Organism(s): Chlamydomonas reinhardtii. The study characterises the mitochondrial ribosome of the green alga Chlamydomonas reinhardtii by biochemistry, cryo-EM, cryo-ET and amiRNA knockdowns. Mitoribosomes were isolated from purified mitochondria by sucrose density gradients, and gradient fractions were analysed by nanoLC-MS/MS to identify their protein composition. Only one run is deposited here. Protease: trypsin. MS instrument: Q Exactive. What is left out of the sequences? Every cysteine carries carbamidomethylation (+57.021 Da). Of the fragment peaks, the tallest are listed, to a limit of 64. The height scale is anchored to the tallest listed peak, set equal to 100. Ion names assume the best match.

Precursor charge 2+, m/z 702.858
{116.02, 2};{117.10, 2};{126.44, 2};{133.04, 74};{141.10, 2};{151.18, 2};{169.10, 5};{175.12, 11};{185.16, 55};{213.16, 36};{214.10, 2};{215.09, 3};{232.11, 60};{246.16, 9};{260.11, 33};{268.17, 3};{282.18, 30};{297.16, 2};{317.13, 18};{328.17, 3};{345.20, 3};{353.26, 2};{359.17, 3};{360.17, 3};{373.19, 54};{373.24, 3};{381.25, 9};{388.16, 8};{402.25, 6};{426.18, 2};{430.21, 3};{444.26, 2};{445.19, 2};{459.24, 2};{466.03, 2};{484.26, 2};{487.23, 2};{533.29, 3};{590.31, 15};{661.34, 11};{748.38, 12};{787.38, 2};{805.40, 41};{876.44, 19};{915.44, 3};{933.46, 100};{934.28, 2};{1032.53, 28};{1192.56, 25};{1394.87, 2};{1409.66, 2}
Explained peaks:
175.12: y1
246.16: y2
402.25: y4
533.29: y5
590.31: y6
661.34: y7
748.38: y8
805.40: y9
876.44: y10
933.46: y11
1032.53: y12
1192.56: y13
213.16: b2
373.19: b3
787.38: y9-H2O
430.21: y10-NH3^2
915.44: y11-H2O
185.16: a2
345.20: a3
232.11: int VC-CO
260.11: int VC
317.13: int CVG
359.17: int VCV
388.16: int CVGA
133.04: imm C(cam)
Leading candidate: IVCVGAGSAGMGVAR
Confidence: confident, 99%
Modified residues: only the fixed ones | Chemical formula: C57H101N19O18S2 | Monoisotopic mass: 1403.7013 Da | Matched intensity: 87% | Source protein: Malic enzyme (CHLRE_06g268750v5, A0A2K3DN65) | Position in protein: 362-376 | Species: Chlamydomonas reinhardtii | Measured neutral mass: 1403.701 Da | Order not fixed by the main ion series: I1-V2, G12-V13